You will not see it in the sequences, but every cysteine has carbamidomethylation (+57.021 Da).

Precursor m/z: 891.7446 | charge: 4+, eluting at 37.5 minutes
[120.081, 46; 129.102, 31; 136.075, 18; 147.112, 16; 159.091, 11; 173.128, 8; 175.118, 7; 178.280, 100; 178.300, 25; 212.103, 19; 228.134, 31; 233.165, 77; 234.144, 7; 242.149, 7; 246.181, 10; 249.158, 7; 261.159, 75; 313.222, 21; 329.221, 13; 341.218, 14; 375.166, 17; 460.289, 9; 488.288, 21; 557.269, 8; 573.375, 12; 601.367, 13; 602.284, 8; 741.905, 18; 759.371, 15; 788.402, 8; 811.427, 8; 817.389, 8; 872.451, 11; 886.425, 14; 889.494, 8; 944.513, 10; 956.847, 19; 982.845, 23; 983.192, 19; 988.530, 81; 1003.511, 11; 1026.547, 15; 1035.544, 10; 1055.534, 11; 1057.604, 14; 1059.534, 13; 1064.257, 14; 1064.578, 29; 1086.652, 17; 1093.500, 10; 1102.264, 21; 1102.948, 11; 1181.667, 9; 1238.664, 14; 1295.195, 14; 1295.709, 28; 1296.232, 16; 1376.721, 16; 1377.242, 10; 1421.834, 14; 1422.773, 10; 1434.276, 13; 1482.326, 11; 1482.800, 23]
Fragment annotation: 147.11 = y1 +K, 246.18 = y2 +V, 1086.65 = y10, 1421.83 = y13 +TSF, 1181.67 = y21 2+, 1238.66 = y22 2+ +N, 1295.20 = y23 2+ +L, 1482.33 = y26 2+ +PNY, 988.53 = y26 3+, 1064.26 = y29 3+ +GGL, 261.16 = b2 +LF, 488.29 = b5 +IGG, 601.37 = b6 +L, 129.10 = y1-H2O, 1057.60 = y19-H2O 2+, 233.17 = a2, 460.29 = a5, 573.38 = a6, 228.13 = int. IGG, 313.22 = int. LKA, 341.22 = int. IGGL, 375.17 = int. PNY, 120.08 = imm. F, 136.08 = imm. Y
Ranking:
- LFIGGLPNYLNDDQVKELLTSFGPLKAFNLVK, 90%
Formula: C168H263N39O46 | Monoisotopic mass: 3562.9439 Da | Bond coverage: 11 of 31 | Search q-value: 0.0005 | Protein match: Splicing factor U2AF 65 kDa subunit (U2af2, P26369)

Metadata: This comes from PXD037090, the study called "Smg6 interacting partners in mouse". The biological material was derived from Mus musculus. Sample details: material: chromatoid body from testis; genotype: Smg6 germ-cell conditional knockout (Ngn3-Cre); extract: DDX4 immunoprecipitation (chromatoid body isolation). Enzyme: trypsin. Acquired on LTQ Orbitrap Elite with HCD.